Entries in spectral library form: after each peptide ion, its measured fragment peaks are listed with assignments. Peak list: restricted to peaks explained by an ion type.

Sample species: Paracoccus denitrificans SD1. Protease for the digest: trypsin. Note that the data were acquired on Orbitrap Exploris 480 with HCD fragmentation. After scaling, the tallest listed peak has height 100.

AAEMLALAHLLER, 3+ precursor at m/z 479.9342
- mz=102.06 | int=21.7 | ion=imm(E)
- mz=104.05 | int=10.7 | ion=imm(M)
- mz=110.07 | int=8.6 | ion=imm(H)
- mz=115.09 | int=100.0 | ion=a2
- mz=143.08 | int=80.9 | ion=b2
- mz=157.13 | int=15.2 | ion=int(LA-28)
- mz=173.09 | int=11.2 | ion=int(AE-28)
- mz=175.12 | int=20.2 | ion=y1
- mz=185.13 | int=18.5 | ion=int(LA)
- mz=201.09 | int=17.9 | ion=int(AE)
- mz=209.10 | int=5.0 | ion=int(AH)
- mz=217.14 | int=24.0 | ion=int(ML-28)
- mz=233.10 | int=20.9 | ion=int(EM-28)
- mz=243.08 | int=4.6 | ion=int(EM-18)
- mz=244.13 | int=2.3 | ion=a3
- mz=245.13 | int=13.4 | ion=int(ML)
- mz=251.15 | int=3.1 | ion=int(HL)
- mz=256.16 | int=2.1 | ion=int(ALA)
- mz=261.09 | int=22.9 | ion=int(EM)
- mz=272.12 | int=23.8 | ion=b3
- mz=298.21 | int=6.2 | ion=int(LAL)
- mz=304.16 | int=6.5 | ion=y2
- mz=316.17 | int=16.4 | ion=int(MLA)
- mz=322.19 | int=5.7 | ion=int(LAH)
- mz=332.13 | int=6.5 | ion=int(AEM)
- mz=334.20 | int=33.0 | ion=y5(2+)
- mz=356.16 | int=14.7 | ion=int(EML-18)
- mz=369.25 | int=2.1 | ion=int(LALA)
- mz=369.72 | int=21.7 | ion=y6(2+)
- mz=374.17 | int=8.9 | ion=int(EML)
- mz=393.22 | int=2.6 | ion=int(ALAH)
- mz=403.16 | int=2.8 | ion=b4
- mz=417.25 | int=18.2 | ion=y3
- mz=426.26 | int=28.9 | ion=y7(2+)
- mz=429.25 | int=2.4 | ion=int(MLAL)
- mz=435.27 | int=2.2 | ion=int(LAHL)
- mz=445.21 | int=7.5 | ion=int(AEML)
- mz=461.78 | int=59.5 | ion=y8(2+)
- mz=488.25 | int=1.9 | ion=a5
- mz=516.25 | int=2.4 | ion=b5
- mz=518.32 | int=44.6 | ion=y9(2+)
- mz=530.33 | int=31.0 | ion=y4
- mz=583.84 | int=23.9 | ion=y10(2+)
- mz=639.36 | int=14.5 | ion=y11-18(2+)
- mz=648.36 | int=12.6 | ion=y11(2+)
- mz=650.36 | int=2.9 | ion=y5-17
- mz=667.39 | int=48.7 | ion=y5
- mz=683.88 | int=4.8 | ion=y12(2+)
- mz=721.40 | int=1.3 | ion=y6-17
- mz=738.42 | int=74.0 | ion=y6
- mz=851.51 | int=42.7 | ion=y7
- mz=905.52 | int=1.3 | ion=y8-17
- mz=922.55 | int=54.4 | ion=y8
- mz=1035.63 | int=19.8 | ion=y9
- mz=1166.68 | int=1.9 | ion=y10
Confidence: near certain, 99%

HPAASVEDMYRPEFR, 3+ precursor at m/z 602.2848
- mz=136.08 | int=18.5 | ion=imm(Y)
- mz=141.10 | int=11.9 | ion=int(PA-28)
- mz=157.11 | int=1.5 | ion=y1-18
- mz=159.08 | int=1.8 | ion=int(AS)
- mz=169.10 | int=16.2 | ion=int(PA)
- mz=175.12 | int=23.6 | ion=y1
- mz=201.12 | int=2.7 | ion=int(VE-28)
- mz=229.12 | int=1.7 | ion=int(VE)
- mz=235.12 | int=44.6 | ion=b2
- mz=240.13 | int=8.1 | ion=int(PAA)
- mz=288.15 | int=25.1 | ion=b3-18
- mz=322.19 | int=37.7 | ion=y2
- mz=327.17 | int=1.9 | ion=int(PAAS)
- mz=499.75 | int=37.8 | ion=y7(2+)
- mz=548.28 | int=12.4 | ion=y4
- mz=548.75 | int=1.5 | ion=y8-17(2+)
- mz=556.60 | int=22.9 | ion=y14(3+)
- mz=596.28 | int=93.2 | ion=precursor-18(3+)
- mz=620.29 | int=2.1 | ion=b11-18(2+)
- mz=621.79 | int=1.7 | ion=y9(2+)
- mz=671.31 | int=4.4 | ion=y10(2+)
- mz=674.32 | int=1.8 | ion=b7-18
- mz=687.36 | int=2.0 | ion=y5-17
- mz=714.83 | int=17.2 | ion=y11(2+)
- mz=750.35 | int=55.4 | ion=y12(2+)
- mz=785.87 | int=79.2 | ion=y13(2+)
- mz=789.36 | int=6.0 | ion=b8-18
- mz=807.37 | int=4.9 | ion=b8
- mz=834.39 | int=100.0 | ion=y14(2+)
- mz=1096.49 | int=2.2 | ion=y8-17
Confidence: near certain, 99%